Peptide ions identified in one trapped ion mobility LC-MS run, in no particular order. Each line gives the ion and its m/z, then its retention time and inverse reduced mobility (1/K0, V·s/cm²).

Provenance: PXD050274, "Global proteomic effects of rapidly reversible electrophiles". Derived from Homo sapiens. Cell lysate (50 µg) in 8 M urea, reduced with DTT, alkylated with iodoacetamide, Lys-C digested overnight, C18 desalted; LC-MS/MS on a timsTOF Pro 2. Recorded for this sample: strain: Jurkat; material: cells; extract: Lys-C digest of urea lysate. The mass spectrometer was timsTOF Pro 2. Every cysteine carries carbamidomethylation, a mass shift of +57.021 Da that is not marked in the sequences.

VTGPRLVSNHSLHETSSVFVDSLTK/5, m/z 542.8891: 31.5 min, 1/K0 0.830
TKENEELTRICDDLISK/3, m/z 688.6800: 32.5 min, 1/K0 0.869
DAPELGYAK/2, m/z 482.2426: 24.0 min, 1/K0 0.794
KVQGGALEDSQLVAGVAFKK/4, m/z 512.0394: 31.0 min, 1/K0 0.795
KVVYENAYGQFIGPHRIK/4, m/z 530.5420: 27.5 min, 1/K0 0.779
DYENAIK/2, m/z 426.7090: 20.9 min, 1/K0 0.763
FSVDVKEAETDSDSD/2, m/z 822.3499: 27.7 min, 1/K0 1.008
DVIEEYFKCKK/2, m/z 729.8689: 29.6 min, 1/K0 0.996
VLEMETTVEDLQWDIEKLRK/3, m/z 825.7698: 44.7 min, 1/K0 1.005
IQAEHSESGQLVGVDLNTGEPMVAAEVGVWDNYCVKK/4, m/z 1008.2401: 41.5 min, 1/K0 1.171
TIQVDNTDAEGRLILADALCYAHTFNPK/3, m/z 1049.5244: 46.6 min, 1/K0 1.229
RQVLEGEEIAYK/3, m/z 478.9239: 24.8 min, 1/K0 0.780
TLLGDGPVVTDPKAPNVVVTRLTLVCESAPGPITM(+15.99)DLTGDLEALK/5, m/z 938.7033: 48.2 min, 1/K0 1.134